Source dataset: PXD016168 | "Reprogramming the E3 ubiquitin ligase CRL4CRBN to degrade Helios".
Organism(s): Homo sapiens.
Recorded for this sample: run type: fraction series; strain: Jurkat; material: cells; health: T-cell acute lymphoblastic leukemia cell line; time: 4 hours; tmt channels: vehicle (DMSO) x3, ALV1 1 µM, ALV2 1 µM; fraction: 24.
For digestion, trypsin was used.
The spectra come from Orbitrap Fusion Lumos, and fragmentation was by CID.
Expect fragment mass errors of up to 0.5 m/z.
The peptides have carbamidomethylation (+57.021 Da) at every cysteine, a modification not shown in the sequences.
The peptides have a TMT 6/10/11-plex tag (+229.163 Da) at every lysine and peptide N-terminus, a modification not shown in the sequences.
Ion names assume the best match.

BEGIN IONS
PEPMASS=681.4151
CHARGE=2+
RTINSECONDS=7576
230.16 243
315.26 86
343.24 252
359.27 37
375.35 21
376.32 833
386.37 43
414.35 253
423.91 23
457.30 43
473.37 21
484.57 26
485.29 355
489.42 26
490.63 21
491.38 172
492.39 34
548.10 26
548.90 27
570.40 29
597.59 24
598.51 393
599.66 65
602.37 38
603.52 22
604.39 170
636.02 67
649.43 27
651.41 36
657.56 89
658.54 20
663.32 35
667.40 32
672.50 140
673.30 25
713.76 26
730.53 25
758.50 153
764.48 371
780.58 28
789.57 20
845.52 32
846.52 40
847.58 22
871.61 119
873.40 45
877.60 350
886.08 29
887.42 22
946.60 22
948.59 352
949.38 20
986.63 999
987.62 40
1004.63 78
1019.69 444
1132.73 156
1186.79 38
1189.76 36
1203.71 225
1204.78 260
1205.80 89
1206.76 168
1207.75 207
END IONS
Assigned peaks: 376.32 (y1), 491.38 (y2), 604.39 (y3), 764.48 (y4), 877.60 (y5), 948.59 (y6), 1019.69 (y7), 343.24 (b1), 414.35 (b2), 485.29 (b3), 598.51 (b4), 758.50 (b5), 871.61 (b6), 986.63 (b7), 359.27 (y1-NH3), 473.37 (y2-H2O), 315.26 (a1), 386.37 (a2), 457.30 (a3), 730.53 (a5), 672.50 (prec-H2O²⁺), 492.39 (y2 M+1), 599.66 (b4 M+1), 987.62 (b7 M+1)
Ranking:
#1 LAALCLDK (confidence 99%)
Precursor mass error: +0.2 ppm; Organism: Homo sapiens; Stretches of unproven order: none